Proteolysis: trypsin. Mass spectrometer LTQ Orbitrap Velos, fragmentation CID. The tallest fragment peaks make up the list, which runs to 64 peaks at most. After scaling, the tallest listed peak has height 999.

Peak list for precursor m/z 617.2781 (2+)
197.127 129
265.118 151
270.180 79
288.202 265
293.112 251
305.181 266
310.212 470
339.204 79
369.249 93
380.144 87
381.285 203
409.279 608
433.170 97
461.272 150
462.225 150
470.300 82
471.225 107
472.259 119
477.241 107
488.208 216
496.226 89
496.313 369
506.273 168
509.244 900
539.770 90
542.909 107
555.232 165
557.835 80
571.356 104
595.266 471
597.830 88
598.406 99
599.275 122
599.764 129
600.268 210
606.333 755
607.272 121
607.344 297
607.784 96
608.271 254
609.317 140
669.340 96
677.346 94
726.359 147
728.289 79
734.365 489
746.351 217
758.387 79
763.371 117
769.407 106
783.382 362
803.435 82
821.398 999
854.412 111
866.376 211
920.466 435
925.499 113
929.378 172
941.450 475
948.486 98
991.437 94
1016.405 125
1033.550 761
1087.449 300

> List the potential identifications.
YESAGGYAM[Oxidation]LR
Estimated confidence: 99%

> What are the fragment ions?
265.12 a2
288.20 y2
293.11 b2
380.14 b3
433.17 b4-H2O
462.23 y9-H2O++
471.23 y9++
506.27 y4
608.27 precursor-H2O++
669.34 y5
726.36 y6
728.29 b7
783.38 y7
854.41 y8
941.45 y9

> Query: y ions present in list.
y2, y4, y5, y6, y7, y8 and y9.

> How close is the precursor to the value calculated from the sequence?
Theoretical m/z = 617.2821, thus error = -6.4 ppm.